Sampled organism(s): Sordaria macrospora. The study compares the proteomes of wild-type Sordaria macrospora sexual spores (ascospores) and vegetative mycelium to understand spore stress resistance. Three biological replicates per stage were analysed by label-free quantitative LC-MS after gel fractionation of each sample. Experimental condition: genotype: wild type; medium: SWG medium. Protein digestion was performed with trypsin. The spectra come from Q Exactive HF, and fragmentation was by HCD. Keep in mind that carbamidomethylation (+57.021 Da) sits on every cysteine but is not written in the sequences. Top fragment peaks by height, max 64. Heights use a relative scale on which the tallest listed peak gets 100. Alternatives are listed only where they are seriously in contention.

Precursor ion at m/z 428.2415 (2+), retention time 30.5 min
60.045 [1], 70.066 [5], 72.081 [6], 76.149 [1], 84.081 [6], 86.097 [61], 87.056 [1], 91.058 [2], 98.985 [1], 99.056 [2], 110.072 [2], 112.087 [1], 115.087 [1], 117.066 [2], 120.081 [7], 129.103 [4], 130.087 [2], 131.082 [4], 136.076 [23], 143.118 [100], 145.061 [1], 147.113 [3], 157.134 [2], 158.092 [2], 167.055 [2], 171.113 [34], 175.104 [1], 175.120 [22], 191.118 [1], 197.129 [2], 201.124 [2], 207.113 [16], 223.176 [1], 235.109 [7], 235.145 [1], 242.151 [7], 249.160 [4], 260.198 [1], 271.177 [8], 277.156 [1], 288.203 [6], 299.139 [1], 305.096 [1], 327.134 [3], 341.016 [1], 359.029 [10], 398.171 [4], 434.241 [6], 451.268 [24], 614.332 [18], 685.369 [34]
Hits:
1. GLAYYLR - 99%
Mods: none; Calculated mass: 854.4650 Da; Precursor error: +4.0 ppm; Explained intensity: 84%; Bonds covered: 5 of 6; Source protein: Rhodanese domain-containing protein (SMACR_02292, A0A8S8ZIZ9); Position in protein: 70-76; Organism: Sordaria macrospora; Precursor neutral mass: 854.468 Da; Stretches of unproven order: G1-L2
Assignments: 86.097: L/I immonium, 112.087: R-NH3 immonium, 136.076: Y immonium, 143.118: a2, 158.092: y1-NH3, 171.113: b2, 175.120: y1, 207.113: int. AY-CO, 235.109: int. AY, 242.151: b3, 249.160: int. YL-CO, 271.177: y2-NH3, 277.156: int. YL, 288.203: y2, 299.139: int. YY-CO, 327.134: int. YY, 398.171: int. AYY, 434.241: y3-NH3, 451.268: y3, 614.332: y4, 685.369: y5